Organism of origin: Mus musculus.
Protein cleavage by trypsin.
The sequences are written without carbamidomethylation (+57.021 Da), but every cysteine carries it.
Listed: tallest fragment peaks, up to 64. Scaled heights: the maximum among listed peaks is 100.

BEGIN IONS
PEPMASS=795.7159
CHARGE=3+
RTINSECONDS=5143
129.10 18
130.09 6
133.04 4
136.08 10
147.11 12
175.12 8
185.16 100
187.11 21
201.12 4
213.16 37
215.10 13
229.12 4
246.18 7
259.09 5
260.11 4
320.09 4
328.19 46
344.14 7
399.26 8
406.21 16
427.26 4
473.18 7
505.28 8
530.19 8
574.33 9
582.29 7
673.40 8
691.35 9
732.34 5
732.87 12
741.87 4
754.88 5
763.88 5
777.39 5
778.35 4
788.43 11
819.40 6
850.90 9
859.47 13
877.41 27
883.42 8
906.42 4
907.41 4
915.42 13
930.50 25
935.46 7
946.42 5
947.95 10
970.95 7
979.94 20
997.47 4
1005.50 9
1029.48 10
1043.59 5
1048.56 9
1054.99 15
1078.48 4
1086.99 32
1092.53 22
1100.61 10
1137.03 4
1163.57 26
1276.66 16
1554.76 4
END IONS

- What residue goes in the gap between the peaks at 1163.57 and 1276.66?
  The distance between the peaks is 113.09, which fits the residue mass of leucine or isoleucine (L/I), 113.08.

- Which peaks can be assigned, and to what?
  185.16 is a2; 328.19 is b3; 213.16 is b2; 1086.99 is y19^2; 877.41 is y8; 1163.57 is y11; 1092.53 is y10; 187.11 is VD-CO internal; 979.94 is y17^2; 129.10 is y1-H2O; 1276.66 is y12; 406.21 is y3; 1054.99 is y19-CH4SO^2; 915.42 is y16^2; 215.10 is VD internal; 147.11 is y1; 1029.48 is y18^2; 136.08 is imm Y; 947.95 is y17-CH4SO^2; 850.90 is y15^2; 1005.50 is y9; 505.28 is y4; 883.42 is y16-CH4SO^2; 399.26 is a4; 344.14 is DVE internal; 582.29 is y11^2; 970.95 is y17-H2O^2; 246.18 is y2; 130.09 is y1-NH3; 777.39 is y14^2; 259.09 is EE internal; 946.42 is b8; 229.12 is VE internal; 997.47 is y18-CH4SO^2; 906.42 is y16-H2O^2; 260.11 is VC internal; 201.12 is VE-CO internal; 133.04 is imm C(cam); 1078.48 is y19-NH3^2; 427.26 is b4

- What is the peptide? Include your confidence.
  * LVDVEEM(ox)NYLASKGEGEVCVK, 99%

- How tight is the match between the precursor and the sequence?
  Computed m/z 795.7153, giving +0.8 ppm error.

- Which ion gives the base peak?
  The annotation at m/z 185.16 is a2, which stands for the first 2 residues (LV), charge 1+, minus CO.

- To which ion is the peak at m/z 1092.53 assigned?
  The peak at m/z 1092.53 is the ion y10, which here means the last 10 residues (SKGEGEVCVK), charge 1+.